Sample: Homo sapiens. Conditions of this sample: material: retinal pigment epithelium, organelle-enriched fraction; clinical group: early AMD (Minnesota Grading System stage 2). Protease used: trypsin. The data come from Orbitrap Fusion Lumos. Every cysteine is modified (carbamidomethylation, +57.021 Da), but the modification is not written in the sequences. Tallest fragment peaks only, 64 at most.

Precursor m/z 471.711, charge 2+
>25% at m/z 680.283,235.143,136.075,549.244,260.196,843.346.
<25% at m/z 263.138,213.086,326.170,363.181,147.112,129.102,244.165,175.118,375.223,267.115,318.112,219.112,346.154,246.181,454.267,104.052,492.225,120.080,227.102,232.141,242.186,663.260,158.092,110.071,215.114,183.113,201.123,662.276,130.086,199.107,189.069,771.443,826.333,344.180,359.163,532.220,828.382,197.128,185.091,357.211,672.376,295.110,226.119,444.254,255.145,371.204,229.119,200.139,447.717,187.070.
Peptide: VYMGEMGR
Probability: 0.99
Intensity explained: 73%
Precursor neutral mass: 941.407 Da
Residues whose order the peaks leave open: none
Annotated peaks:
y1	175.118
y2	232.141
y3	363.181
y4	492.225
y5	549.244
y6	680.283
y7	843.346
b2	263.138
y1-NH3	158.092
y2-NH3	215.114
y3-NH3	346.154
y5-NH3	532.220
y6-H2O	662.276
y6-NH3	663.260
a2	235.143
internal GE	187.070
internal MG	189.069
internal YM-CO	267.115
internal YM	295.110
internal MGE	318.112
imm M	104.052
imm Y	136.075